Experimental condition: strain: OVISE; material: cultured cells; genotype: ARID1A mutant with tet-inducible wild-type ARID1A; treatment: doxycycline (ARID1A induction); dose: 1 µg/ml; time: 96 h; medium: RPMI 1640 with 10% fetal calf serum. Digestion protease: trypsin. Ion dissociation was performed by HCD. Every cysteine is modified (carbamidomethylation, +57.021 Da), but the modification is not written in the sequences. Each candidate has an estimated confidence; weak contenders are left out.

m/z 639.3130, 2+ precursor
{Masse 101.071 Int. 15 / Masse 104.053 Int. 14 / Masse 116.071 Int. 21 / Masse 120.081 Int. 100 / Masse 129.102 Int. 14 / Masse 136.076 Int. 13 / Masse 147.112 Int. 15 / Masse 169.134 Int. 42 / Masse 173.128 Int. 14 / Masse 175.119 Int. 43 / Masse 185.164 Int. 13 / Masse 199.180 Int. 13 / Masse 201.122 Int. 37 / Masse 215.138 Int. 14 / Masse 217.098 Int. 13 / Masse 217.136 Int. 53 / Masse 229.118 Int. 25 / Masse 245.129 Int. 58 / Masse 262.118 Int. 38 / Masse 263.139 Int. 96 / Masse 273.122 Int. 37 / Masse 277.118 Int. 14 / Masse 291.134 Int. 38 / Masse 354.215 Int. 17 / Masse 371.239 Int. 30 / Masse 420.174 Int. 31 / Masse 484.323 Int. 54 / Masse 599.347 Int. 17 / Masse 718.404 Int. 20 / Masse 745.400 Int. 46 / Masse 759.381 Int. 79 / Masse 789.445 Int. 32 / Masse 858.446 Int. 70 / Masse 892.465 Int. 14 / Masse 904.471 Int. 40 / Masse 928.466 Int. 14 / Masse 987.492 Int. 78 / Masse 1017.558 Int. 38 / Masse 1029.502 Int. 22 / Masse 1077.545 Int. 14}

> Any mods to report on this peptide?
Reportable modification: yes; acetylation on the N-terminus.

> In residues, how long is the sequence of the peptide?
Residue count: 10.

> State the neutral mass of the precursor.
Result 1276.611 Da; calc: (m/z − 1.00728) × 2.

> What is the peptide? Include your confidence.
[Acetyl]-TFEVCDLPVR
Posterior probability: 0.99

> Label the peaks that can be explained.
175.12 is y1+ | 371.24 is y3+ | 484.32 is y4+ | 599.35 is y5+ | 759.38 is y6+ | 858.45 is y7+ | 987.49 is y8+ | 291.13 is b2+ | 420.17 is b3+ | 354.22 is y3-NH3+ | 273.12 is b2-H2O+ | 116.07 is a1+ | 263.14 is a2+ | 201.12 is int EV-CO | 229.12 is int EV | 277.12 is int FE | 120.08 is imm(F)

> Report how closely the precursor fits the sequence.
Theory gives m/z 639.3134; the error is then -0.6 ppm.

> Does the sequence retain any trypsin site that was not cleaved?
Zero.

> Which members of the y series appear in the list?
y1, y3, y4, y5, y6, y7 and y8.